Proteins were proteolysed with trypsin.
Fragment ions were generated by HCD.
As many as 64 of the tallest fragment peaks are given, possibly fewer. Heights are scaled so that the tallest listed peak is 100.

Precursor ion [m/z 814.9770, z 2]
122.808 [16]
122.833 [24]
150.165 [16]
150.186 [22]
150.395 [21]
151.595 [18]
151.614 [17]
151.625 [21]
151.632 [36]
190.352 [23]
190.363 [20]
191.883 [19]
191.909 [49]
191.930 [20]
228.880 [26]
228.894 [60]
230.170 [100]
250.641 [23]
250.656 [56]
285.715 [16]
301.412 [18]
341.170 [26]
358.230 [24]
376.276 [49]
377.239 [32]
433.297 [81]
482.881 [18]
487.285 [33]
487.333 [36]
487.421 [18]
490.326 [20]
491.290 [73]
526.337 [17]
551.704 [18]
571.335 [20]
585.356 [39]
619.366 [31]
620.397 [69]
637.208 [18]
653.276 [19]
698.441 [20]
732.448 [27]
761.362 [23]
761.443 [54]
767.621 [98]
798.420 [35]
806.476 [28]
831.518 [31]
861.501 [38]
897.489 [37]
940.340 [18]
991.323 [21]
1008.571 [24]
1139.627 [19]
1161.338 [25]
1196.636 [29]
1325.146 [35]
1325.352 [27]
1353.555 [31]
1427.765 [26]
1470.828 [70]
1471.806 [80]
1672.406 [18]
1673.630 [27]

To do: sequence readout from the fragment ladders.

With a charge of 2+, the precursor at m/z 814.9770 amounts to 1627.939 Da as a neutral molecule.

With water plus a proton (19.018) as the starting point, the y ladder from the C-terminus reads:
y1 376.276: +357.258 = K(+229.16)
y2 433.297: +57.021 = G
y ion 798.420: +365.123 = a gap of unknown composition
y ion 897.489: +99.069 = V
The gap from the last y ion to the whole peptide (MH+) is 731.46, which corresponds to a gap of unknown composition

b series from the N-terminal end, starting value H+ (1.007):
b1 377.239: +376.232 = F with the terminal +229.16
b2 490.326: +113.087 = L/I
b3 619.366: +129.040 = E
b4 732.448: +113.082 = L/I
b5 831.518: +99.070 = V
b ion 1196.636: +365.118 = a gap of unknown composition
From the last b ion to the whole peptide (MH+ - H2O): 414.30 = a gap of unknown composition

That gives [+229.1629]-FLELV<365.118>GK[+229.1629]; these steps do not settle the rest. I and L are not distinguished.

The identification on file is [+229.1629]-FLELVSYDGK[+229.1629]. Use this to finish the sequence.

365.118: SYD, 365.122 by calculation
Whole peptide: calculated 1627.923 Da, measured 1627.939.

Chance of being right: 0.90
Peak annotations:
376.276  y1+
433.297  y2+
798.420  y5+
897.489  y6+
377.239  b1+
490.326  b2+
619.366  b3+
732.448  b4+
831.518  b5+
1196.636  b8+
230.170  whole tag